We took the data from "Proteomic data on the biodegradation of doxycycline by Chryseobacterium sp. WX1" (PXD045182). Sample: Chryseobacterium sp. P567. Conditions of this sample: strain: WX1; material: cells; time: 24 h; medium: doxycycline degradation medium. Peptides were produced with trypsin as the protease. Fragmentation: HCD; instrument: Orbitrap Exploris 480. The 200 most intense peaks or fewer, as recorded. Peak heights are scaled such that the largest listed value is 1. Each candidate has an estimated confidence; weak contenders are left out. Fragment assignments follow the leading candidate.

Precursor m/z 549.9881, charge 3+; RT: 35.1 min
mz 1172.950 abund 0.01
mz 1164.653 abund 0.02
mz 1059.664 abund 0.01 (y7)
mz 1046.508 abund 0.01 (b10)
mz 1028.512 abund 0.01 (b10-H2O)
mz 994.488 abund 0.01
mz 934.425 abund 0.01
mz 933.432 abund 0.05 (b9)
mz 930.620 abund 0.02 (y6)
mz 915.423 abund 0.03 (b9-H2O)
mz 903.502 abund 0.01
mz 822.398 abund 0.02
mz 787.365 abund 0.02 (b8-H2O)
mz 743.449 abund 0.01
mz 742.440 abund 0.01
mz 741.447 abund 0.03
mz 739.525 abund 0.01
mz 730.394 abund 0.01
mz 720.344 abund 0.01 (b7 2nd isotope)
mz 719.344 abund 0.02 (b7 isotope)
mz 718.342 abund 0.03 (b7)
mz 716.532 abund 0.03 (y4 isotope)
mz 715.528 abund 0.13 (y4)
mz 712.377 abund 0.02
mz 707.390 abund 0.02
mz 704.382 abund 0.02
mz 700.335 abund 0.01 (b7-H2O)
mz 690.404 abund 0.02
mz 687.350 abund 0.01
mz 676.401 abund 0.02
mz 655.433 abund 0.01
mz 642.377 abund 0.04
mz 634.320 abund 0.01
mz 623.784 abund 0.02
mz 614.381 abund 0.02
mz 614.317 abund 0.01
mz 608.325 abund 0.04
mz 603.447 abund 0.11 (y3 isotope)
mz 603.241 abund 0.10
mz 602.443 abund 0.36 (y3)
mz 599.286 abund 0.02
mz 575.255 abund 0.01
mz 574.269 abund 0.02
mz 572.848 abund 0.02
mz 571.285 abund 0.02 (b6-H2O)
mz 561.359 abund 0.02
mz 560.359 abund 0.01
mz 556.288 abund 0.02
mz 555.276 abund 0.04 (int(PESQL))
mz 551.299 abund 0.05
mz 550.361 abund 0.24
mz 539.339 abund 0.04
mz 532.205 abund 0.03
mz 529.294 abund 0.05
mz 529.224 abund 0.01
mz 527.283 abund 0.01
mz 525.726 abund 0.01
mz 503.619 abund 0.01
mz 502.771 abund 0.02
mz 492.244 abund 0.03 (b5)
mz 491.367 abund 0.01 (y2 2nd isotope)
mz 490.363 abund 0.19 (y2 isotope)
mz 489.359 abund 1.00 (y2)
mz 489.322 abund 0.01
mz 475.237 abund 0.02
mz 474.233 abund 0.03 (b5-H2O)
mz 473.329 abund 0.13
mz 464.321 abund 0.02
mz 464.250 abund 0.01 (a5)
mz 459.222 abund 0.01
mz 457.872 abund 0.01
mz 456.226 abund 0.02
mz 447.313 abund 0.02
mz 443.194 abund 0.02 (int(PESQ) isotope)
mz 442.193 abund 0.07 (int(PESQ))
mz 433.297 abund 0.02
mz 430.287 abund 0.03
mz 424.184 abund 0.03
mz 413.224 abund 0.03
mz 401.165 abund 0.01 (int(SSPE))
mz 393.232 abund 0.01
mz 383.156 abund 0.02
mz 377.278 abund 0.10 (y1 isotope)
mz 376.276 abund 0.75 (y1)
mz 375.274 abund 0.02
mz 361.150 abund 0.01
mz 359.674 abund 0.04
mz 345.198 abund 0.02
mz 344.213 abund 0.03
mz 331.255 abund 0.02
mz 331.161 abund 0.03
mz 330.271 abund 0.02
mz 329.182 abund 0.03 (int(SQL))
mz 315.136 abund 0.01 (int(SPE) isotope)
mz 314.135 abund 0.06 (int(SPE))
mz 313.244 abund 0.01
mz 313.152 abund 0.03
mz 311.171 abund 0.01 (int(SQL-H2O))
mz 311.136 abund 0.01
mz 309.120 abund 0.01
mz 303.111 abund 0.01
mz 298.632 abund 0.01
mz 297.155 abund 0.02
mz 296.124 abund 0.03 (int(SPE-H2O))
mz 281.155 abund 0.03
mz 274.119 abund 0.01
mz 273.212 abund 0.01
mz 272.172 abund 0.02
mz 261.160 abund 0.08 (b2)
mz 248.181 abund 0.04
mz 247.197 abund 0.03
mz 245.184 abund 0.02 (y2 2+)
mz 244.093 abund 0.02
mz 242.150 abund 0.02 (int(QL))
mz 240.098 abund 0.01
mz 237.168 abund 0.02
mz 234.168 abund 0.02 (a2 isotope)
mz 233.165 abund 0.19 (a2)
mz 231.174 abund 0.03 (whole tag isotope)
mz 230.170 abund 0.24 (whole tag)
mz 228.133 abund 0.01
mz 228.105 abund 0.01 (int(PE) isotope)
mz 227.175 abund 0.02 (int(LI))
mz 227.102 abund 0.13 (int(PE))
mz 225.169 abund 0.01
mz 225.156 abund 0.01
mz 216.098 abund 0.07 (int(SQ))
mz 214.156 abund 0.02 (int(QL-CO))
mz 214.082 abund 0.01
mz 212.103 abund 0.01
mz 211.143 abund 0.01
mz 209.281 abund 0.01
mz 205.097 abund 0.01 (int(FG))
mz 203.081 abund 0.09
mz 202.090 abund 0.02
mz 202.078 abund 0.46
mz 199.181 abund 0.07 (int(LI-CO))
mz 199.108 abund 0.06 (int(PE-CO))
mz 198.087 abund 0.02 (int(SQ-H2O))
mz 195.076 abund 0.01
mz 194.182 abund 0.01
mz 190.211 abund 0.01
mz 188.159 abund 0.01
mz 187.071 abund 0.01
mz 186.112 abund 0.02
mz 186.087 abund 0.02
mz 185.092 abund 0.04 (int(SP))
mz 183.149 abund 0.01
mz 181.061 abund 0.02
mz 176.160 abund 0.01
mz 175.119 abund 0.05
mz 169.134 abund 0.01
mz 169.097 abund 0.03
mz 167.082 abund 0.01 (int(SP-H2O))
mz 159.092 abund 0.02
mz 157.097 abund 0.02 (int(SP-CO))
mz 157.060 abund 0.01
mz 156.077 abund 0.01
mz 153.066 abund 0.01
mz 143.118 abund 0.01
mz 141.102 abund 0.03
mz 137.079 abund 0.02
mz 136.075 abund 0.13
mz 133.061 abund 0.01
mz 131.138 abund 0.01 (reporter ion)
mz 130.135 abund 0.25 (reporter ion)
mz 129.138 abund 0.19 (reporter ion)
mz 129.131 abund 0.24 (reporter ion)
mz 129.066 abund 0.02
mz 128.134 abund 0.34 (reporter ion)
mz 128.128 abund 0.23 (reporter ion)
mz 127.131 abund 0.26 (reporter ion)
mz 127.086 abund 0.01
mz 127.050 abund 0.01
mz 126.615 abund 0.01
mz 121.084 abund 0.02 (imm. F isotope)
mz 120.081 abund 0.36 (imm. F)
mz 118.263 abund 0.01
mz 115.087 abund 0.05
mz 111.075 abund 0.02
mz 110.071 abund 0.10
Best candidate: LFGSSPESQLIIK(tmt) [almost certain]
Modified residues: a TMT 6/10/11-plex tag on K13 | Calculated mass: 1646.9446 Da | Explained intensity: 65% | Bonds covered: 8 of 12 | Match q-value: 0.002 | Residues the ladder does not order: L1-F2, G3-S5, S8-Q9